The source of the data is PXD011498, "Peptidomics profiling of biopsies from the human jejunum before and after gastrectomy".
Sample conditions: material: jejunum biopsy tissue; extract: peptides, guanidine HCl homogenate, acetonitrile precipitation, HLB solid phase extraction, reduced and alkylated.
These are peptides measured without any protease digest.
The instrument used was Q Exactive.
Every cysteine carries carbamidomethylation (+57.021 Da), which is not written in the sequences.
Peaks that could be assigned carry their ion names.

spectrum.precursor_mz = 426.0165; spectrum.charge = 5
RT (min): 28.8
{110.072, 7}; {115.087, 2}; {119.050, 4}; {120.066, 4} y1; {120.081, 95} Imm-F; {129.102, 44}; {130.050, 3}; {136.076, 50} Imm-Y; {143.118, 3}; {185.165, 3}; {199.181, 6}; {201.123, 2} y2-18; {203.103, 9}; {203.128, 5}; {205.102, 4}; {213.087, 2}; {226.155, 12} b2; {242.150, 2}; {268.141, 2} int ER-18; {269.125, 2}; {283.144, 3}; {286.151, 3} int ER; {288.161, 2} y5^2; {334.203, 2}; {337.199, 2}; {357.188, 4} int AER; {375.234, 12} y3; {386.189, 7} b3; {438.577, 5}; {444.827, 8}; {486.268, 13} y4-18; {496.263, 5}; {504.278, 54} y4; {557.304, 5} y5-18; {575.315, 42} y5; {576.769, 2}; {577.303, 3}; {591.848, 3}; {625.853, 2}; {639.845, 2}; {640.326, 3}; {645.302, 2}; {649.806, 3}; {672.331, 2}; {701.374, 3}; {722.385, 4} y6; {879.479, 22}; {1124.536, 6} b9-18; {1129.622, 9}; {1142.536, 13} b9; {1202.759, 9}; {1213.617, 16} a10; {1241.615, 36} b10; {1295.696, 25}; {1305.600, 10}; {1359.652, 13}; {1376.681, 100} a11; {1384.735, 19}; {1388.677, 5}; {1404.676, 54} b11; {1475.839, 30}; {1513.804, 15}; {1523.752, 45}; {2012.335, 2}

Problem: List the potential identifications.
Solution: PKCPKCNKEVYFAERVT (very likely); or KPCPKCNKEVYFAERVT (long shot)

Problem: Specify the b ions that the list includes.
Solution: b2, b3, b9, b10 and b11.

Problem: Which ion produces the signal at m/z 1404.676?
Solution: m/z 1404.676 is due to b11, that is, the first 11 residues (PKCPKCNKEVY), charge 1+.

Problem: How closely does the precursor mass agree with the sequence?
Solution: The mass error is +0.6 ppm, as the calculated m/z is 426.0162.

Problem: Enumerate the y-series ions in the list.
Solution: y1, y3, y4, y5 and y6.